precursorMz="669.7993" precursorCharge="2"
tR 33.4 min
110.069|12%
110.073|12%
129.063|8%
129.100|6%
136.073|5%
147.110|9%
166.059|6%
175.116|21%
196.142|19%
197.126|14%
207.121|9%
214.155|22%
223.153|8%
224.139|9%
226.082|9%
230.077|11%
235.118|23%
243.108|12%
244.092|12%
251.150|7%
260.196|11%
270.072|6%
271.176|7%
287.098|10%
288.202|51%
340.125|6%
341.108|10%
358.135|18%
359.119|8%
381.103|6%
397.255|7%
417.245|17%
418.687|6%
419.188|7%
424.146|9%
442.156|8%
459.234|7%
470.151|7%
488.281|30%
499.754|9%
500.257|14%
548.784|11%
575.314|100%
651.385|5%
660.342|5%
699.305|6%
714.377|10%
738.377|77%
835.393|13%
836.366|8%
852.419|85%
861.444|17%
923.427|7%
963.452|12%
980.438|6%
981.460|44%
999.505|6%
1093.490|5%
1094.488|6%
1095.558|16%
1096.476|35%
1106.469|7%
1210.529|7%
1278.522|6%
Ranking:
- AGNDENYSAELR | 99%
Molecular formula: C54H83N17O23 | Error: -0.5 ppm | Cleavages seen: 10 of 11 | Neutral mass: 1337.584 Da | Order not shown by the fragments: A1-G2
Labelled peaks: 175.116 is y_1 | 288.202 is y_2 | 417.245 is y_3 | 488.281 is y_4 | 575.314 is y_5 | 738.377 is y_6 | 852.419 is y_7 | 981.460 is y_8 | 1210.529 is y_10 | 129.063 is b_2 | 243.108 is b_3 | 358.135 is b_4 | 271.176 is y_2-NH3 | 835.393 is y_7-NH3 | 963.452 is y_8-H2O | 226.082 is b_3-NH3 | 340.125 is b_4-H2O | 341.108 is b_4-NH3 | 470.151 is b_5-NH3 | 230.077 is internal-ND | 244.092 is internal-EN | 287.098 is internal-GND | 359.119 is internal-NDE | 136.073 is Imm-Y
Another precursor seems to contribute: QLPHFTSEHIK (2+, m/z 668.85): 260.196 is y_2 | 397.255 is y_3 | 714.377 is y_6 | 861.444 is y_7 | 1095.558 is y_9

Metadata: This one is from Homo sapiens. The sample: clinical group: histologically normal; time: adult; material: CD8+ T cells; extract: basic reversed-phase peptide fractionation; method: basic reversed-phase fractionation, LTQ Orbitrap Elite; fraction: 13. Spectra were acquired by HCD fragmentation.